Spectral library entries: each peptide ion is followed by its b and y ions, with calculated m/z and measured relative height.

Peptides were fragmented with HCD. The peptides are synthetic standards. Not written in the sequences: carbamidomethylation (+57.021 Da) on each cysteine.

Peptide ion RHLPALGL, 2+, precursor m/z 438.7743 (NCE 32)
132.102 Th, 53 = y1
189.123 Th, 37 = y2
252.656 Th, 19 = b4 2+
288.174 Th, 36 = b5 2+
294.167 Th, 9 = b2
302.207 Th, 5 = y3
344.716 Th, 2 = b6 2+
373.227 Th, 2 = b7 2+
407.251 Th, 54 = b3
470.297 Th, 8 = y5
504.304 Th, 2 = b4
575.341 Th, 100 = b5
688.425 Th, 26 = b6
745.447 Th, 23 = b7

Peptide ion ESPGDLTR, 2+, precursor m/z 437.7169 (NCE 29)
175.119 Th, 2 = y1
217.082 Th, 3 = b2
276.167 Th, 4 = y2
329.680 Th, 100 = y6 2+
373.196 Th, 2 = y7 2+
389.251 Th, 8 = y3
504.278 Th, 7 = y4
561.299 Th, 26 = y5
658.352 Th, 23 = y6

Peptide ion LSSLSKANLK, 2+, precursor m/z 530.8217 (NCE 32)
147.113 Th, 28 = y1
201.123 Th, 42 = b2
260.197 Th, 5 = y2
288.155 Th, 10 = b3
330.706 Th, 5 = y6 2+
374.240 Th, 7 = y3
387.248 Th, 12 = y7 2+
401.239 Th, 3 = b4
430.764 Th, 64 = y8 2+
445.277 Th, 18 = y4
474.280 Th, 100 = y9 2+
488.271 Th, 2 = b5
573.372 Th, 16 = y5
616.366 Th, 1 = b6
660.404 Th, 64 = y6
687.404 Th, 3 = b7
773.488 Th, 25 = y7
801.446 Th, 10 = b8
860.520 Th, 56 = y8
914.531 Th, 6 = b9
947.552 Th, 37 = y9

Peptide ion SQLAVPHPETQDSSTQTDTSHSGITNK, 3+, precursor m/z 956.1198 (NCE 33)
147.113 Th, 6 = y1
216.098 Th, 100 = b2
261.156 Th, 13 = y2
329.182 Th, 54 = b3
362.203 Th, 17 = y3
400.219 Th, 45 = b4
499.287 Th, 4 = b5
532.309 Th, 11 = y5
619.341 Th, 24 = y6
756.400 Th, 17 = y7
843.432 Th, 10 = y8
944.480 Th, 22 = y9
1059.506 Th, 19 = y10
1067.480 Th, 39 = y20 2+
1160.554 Th, 28 = y11
1184.536 Th, 28 = y22 2+
1269.589 Th, 4 = y24 2+
1288.613 Th, 4 = y12
1389.661 Th, 5 = y13
1390.660 Th, 4 = b13
1563.724 Th, 4 = y15

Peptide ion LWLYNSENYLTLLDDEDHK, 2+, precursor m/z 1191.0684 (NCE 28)
284.172 Th, 28 = y2
300.171 Th, 100 = b2
399.199 Th, 8 = y3
413.255 Th, 60 = b3
528.241 Th, 12 = y4
576.318 Th, 12 = b4
643.268 Th, 24 = y5
690.361 Th, 8 = b5
758.295 Th, 52 = y6
777.393 Th, 4 = b6
871.379 Th, 64 = y7
903.413 Th, 12 = y15 2+
906.436 Th, 8 = b7
984.463 Th, 48 = y8
984.945 Th, 44 = y16 2+
1020.479 Th, 8 = b8
1041.487 Th, 60 = y17 2+
1085.511 Th, 64 = y9
1134.526 Th, 12 = y18 2+
1183.542 Th, 20 = b9
1198.595 Th, 44 = y10
1296.626 Th, 8 = b10
1361.658 Th, 20 = y11
1475.701 Th, 24 = y12
1604.744 Th, 8 = y13
1691.776 Th, 8 = y14
1805.819 Th, 8 = y15

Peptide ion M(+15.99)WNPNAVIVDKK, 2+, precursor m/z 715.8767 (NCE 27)
147.113 Th, 4 = y1
275.208 Th, 16 = y2
334.122 Th, 64 = b2
390.235 Th, 9 = y3
448.165 Th, 41 = b3
489.303 Th, 12 = y4
492.298 Th, 4 = y9 2+
549.319 Th, 7 = y10 2+
602.387 Th, 14 = y5
642.359 Th, 3 = y11 2+
659.261 Th, 1 = b5
701.456 Th, 7 = y6
730.298 Th, 4 = b6
772.493 Th, 4 = y7
829.366 Th, 6 = b7
886.536 Th, 5 = y8
942.450 Th, 4 = b8
983.588 Th, 100 = y9
1041.519 Th, 2 = b9
1097.631 Th, 42 = y10
1156.546 Th, 3 = b10
1283.711 Th, 4 = y11

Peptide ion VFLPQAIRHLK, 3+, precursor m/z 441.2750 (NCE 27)
147.113 Th, 3 = y1
247.144 Th, 21 = b2
260.197 Th, 2 = y2
360.228 Th, 1 = b3
397.256 Th, 1 = y3
433.272 Th, 4 = y7 2+
481.798 Th, 100 = y8 2+
538.340 Th, 70 = y9 2+
553.357 Th, 2 = y4
611.875 Th, 33 = y10 2+
666.441 Th, 2 = y5
737.478 Th, 7 = y6
865.537 Th, 5 = y7
962.589 Th, 8 = y8

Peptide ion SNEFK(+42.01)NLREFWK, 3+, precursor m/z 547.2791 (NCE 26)
147.113 Th, 4 = y1
202.082 Th, 22 = b2
331.125 Th, 7 = b3
333.192 Th, 3 = y2
383.206 Th, 2 = y5 2+
439.748 Th, 4 = y6 2+
480.261 Th, 2 = y3
496.769 Th, 19 = y7 2+
581.822 Th, 59 = y8 2+
655.356 Th, 67 = y9 2+
719.878 Th, 100 = y10 2+
776.899 Th, 13 = y11 2+

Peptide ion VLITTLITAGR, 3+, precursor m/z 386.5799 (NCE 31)
175.119 Th, 83 = y1
213.160 Th, 93 = b2
232.140 Th, 19 = y2
303.178 Th, 64 = y3
404.225 Th, 100 = y4
517.309 Th, 95 = y5
630.393 Th, 50 = y6
731.441 Th, 60 = y7
832.489 Th, 57 = y8

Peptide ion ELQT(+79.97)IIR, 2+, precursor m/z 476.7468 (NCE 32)
175.119 Th, 67 = y1
243.134 Th, 9 = b2
288.203 Th, 100 = y2
355.683 Th, 5 = y5 2+
401.287 Th, 37 = y3
412.225 Th, 5 = y6 2+
582.301 Th, 4 = y4
710.360 Th, 4 = y5

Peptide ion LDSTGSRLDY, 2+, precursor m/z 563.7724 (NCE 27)
182.081 Th, 24 = y1
229.118 Th, 59 = b2
297.108 Th, 7 = y2
316.150 Th, 10 = b3
406.201 Th, 1 = y7 2+
417.198 Th, 2 = b4
449.717 Th, 4 = y8 2+
473.235 Th, 5 = b9 2+
566.293 Th, 4 = y4
653.325 Th, 12 = y5
710.347 Th, 69 = y6
717.353 Th, 13 = b7
811.394 Th, 33 = y7
830.437 Th, 5 = b8
898.427 Th, 100 = y8
945.464 Th, 12 = b9
1013.453 Th, 49 = y9